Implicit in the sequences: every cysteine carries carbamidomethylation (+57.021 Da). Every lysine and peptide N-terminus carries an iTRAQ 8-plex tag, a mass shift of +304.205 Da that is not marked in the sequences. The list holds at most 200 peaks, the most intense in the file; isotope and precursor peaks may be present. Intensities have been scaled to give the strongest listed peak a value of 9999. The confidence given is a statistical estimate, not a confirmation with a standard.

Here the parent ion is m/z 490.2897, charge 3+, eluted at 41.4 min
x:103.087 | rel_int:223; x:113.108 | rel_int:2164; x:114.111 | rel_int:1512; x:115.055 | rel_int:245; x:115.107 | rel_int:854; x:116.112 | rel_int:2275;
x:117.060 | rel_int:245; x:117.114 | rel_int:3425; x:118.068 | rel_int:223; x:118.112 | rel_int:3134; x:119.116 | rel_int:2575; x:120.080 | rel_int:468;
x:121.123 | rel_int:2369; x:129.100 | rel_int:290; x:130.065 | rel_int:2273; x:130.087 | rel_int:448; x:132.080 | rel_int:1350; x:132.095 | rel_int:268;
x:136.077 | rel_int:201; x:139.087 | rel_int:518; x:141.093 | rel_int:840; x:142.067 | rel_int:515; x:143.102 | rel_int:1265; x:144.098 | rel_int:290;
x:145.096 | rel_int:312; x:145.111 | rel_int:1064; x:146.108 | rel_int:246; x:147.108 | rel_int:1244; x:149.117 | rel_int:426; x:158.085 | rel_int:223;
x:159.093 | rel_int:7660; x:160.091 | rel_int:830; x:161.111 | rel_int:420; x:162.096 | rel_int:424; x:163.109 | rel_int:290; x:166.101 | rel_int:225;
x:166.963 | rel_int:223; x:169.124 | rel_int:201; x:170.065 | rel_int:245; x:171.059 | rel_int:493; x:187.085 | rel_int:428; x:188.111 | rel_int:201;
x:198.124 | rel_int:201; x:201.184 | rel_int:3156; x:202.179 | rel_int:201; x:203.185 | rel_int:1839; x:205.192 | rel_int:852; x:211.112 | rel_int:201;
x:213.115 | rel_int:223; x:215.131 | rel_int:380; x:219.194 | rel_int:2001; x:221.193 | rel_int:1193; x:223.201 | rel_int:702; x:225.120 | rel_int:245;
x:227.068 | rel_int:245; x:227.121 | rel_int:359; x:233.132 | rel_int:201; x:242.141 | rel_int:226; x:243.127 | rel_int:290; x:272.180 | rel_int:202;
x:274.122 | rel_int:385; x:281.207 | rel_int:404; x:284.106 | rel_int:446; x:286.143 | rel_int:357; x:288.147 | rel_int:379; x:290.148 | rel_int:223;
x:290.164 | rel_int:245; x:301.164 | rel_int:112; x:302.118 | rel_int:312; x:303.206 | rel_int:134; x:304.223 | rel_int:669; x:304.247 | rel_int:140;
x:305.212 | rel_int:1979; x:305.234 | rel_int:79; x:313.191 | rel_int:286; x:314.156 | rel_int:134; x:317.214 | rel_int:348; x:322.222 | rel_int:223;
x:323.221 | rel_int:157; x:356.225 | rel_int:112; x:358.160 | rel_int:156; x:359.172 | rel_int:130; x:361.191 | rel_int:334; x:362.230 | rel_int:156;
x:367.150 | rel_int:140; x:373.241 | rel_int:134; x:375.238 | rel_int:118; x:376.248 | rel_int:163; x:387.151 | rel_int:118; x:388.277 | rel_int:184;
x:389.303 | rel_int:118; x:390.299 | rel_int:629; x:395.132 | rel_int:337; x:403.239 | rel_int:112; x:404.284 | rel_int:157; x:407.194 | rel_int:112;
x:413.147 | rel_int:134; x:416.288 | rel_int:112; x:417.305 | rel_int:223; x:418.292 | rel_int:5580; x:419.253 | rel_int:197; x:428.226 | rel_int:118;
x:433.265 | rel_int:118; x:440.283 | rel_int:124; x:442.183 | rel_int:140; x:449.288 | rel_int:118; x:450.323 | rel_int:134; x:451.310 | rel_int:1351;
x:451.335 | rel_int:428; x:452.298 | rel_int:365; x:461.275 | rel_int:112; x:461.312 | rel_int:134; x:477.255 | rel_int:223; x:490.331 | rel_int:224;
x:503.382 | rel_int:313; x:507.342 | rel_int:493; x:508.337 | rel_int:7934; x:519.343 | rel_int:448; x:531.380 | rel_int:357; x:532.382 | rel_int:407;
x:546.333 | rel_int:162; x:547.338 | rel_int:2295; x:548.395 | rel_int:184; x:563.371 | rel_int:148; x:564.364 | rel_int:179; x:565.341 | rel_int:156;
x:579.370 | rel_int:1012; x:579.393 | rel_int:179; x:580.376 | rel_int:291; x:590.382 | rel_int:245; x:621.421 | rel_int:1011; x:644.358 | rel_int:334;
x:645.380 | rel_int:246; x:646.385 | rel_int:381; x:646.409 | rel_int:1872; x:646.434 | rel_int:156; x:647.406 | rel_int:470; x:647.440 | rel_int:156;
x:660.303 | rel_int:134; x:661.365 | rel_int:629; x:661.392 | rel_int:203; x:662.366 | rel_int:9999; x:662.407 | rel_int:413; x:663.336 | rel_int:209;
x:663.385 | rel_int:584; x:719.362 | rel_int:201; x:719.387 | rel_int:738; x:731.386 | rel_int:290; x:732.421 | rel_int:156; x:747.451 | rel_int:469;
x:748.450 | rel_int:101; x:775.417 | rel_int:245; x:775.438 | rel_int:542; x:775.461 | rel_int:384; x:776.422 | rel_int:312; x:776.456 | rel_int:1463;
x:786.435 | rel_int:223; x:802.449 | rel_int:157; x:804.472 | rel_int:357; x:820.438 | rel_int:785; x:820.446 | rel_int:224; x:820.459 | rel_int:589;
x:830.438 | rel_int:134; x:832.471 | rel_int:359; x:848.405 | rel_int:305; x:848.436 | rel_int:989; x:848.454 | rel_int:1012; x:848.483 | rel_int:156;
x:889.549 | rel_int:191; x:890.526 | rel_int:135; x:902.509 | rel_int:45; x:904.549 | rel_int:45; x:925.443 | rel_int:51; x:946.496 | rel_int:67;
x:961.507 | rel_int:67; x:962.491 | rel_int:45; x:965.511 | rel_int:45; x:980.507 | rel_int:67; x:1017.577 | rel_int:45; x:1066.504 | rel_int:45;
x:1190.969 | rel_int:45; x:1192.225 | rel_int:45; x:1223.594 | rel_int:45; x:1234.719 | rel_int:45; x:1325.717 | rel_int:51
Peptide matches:
  LEDWLGK (prob. 98%)
Mods: only the fixed ones
Calculated monoisotopic mass: 1467.8547 Da
Error: -5.0 ppm
Matched intensity: 50%
Protein's organism: Mus musculus
Measured neutral mass: 1467.847 Da
Order not shown by the fragments: none
Assigned peaks:
662.366  b3+
508.337  y2+
159.093  Imm-W
418.292  b1+
117.114  tag reporter
118.112  tag reporter
119.116  tag reporter
121.123  tag reporter
547.338  b2+
116.112  tag reporter
113.108  tag reporter
305.212  tag ion
114.111  tag reporter
451.310  y1+
848.454  b4+
621.421  y3+
115.107  tag reporter
390.299  a1+
519.343  a2+
644.358  b3-H2O+
820.446  a4+
830.438  b4-H2O+
961.507  b5+

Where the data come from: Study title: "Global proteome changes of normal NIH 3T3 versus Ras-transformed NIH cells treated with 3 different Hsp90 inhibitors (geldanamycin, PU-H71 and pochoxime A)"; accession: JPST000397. Organism of origin: Mus musculus. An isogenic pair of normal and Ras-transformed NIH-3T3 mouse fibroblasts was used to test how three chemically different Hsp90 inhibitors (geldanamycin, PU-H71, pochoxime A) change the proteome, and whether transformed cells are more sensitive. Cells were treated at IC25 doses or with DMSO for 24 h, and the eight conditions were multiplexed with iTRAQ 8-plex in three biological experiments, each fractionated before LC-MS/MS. Proteins were subjected to digestion with trypsin. Instrument | TripleTOF 5600.